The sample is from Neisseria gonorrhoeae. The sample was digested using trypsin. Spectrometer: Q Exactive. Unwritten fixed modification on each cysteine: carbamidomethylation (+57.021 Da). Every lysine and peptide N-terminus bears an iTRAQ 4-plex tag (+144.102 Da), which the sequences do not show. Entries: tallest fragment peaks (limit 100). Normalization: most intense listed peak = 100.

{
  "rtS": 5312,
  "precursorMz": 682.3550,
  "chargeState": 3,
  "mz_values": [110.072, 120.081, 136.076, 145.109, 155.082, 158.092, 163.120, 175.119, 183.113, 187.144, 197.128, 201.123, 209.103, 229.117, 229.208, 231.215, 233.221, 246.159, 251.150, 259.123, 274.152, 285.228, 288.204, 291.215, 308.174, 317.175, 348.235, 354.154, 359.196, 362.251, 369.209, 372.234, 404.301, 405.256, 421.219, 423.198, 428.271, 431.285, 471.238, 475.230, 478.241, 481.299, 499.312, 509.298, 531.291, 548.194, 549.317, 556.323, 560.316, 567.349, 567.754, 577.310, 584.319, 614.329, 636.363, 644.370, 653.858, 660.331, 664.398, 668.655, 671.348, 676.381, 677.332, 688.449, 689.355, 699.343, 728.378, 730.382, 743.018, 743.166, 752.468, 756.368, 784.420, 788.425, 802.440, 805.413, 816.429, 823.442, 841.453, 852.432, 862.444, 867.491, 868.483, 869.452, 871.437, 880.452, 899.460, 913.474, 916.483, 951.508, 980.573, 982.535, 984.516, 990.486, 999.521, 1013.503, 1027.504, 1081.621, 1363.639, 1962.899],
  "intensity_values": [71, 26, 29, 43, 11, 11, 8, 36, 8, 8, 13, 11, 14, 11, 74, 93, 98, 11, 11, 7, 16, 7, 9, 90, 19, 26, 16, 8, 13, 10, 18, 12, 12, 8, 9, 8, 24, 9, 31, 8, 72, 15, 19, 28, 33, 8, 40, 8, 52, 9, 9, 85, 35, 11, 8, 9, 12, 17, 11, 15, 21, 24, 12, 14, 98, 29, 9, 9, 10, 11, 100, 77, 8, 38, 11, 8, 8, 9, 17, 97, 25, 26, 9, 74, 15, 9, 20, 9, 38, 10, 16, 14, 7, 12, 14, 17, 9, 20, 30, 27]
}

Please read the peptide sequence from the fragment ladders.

Precursor m/z 682.3550, charge 3+, neutral mass 2044.043 Da.

y ladder from the C-terminus, baseline water + proton = 19.018:
y1 175.119: +156.101 = R
y2 288.204: +113.085 = L/I
y ion 560.316: +272.112 = a stretch of undetermined residues
y ion 689.355: +129.039 = E
y ion 788.425: +99.070 = V
y ion 916.483: +128.058 = Q
What is left from the last y ion to MH+: 1128.57 = a stretch of undetermined residues

From a start of one proton (1.007), the b ions read from the N-terminal end:
b1 308.174: +307.167 = Y with the terminal +144.10
b2 471.238: +163.064 = Y
b3 584.319: +113.081 = L/I
b4 699.343: +115.024 = a gap consistent with D
b5 756.368: +57.025 = G
b6 869.452: +113.084 = L/I
b7 982.535: +113.083 = L/I

Given the precursor mass, the b ion at 982.535 and the y ion at 916.483 break bonds that are 147.04 apart: M(+15.99)

That gives YYL<115.024>GLLM[Oxidation]QVE<272.112>LR; these steps do not settle the rest. L is written for L/I.

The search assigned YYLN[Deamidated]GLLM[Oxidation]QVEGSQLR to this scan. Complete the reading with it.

- N[Deamidated]: calculated 115.027, observed 115.024
- GSQ: calculated 272.112, observed 272.112
The whole peptide comes to 2044.042 Da, against 2044.043 measured.

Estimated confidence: 99%
Peaks accounted for: {"y1": 175.119, "y2": 288.204, "y5": 560.316, "y6": 689.355, "y7": 788.425, "y8": 916.483, "b1": 308.174, "b2": 471.238, "b3": 584.319, "b4": 699.343, "b5": 756.368, "b6": 869.452, "b7": 982.535, "y1-17": 158.092, "y6-18": 671.348, "y8-17": 899.460, "y9-64": 999.521, "b6-17": 852.432, "a3": 556.323, "a5": 728.378, "a6": 841.453, "immonium Y": 136.076, "whole tag": 145.109}